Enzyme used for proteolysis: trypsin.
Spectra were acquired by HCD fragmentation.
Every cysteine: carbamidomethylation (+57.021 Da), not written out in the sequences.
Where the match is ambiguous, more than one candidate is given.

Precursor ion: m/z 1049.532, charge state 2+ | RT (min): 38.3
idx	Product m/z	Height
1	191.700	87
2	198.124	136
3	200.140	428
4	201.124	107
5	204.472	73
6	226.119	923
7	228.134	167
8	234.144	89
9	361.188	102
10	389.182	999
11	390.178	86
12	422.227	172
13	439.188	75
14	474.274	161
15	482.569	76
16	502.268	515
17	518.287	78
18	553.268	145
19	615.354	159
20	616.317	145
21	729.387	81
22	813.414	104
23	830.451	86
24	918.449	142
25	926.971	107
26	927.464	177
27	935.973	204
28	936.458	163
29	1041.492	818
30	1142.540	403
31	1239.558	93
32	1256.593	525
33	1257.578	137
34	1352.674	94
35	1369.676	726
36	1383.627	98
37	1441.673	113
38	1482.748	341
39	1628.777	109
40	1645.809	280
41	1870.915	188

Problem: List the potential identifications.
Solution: NIPQYILNTPYEVMSTSK
ID confidence: near certain
Also possible: n/a

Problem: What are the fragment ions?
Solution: 198.12 -> PQ-28 internal, 200.14 -> a2, 226.12 -> PQ internal, 228.13 -> b2, 234.14 -> y2, 389.18 -> PQY internal, 422.23 -> y4, 502.27 -> IPQY internal, 553.27 -> y5, 615.35 -> PQYIL internal, 616.32 -> b5, 729.39 -> b6, 926.97 -> y16-18^2, 927.46 -> y16-17^2, 935.97 -> y16^2, 1041.49 -> y9, 1142.54 -> y10, 1239.56 -> y11-17, 1256.59 -> y11, 1369.68 -> y12, 1482.75 -> y13, 1628.78 -> y14-17, 1645.81 -> y14, 1870.92 -> y16

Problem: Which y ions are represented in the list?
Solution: y2, y4, y5, y9, y10, y11, y12, y13, y14 and y16.

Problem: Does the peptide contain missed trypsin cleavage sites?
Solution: Count: 0.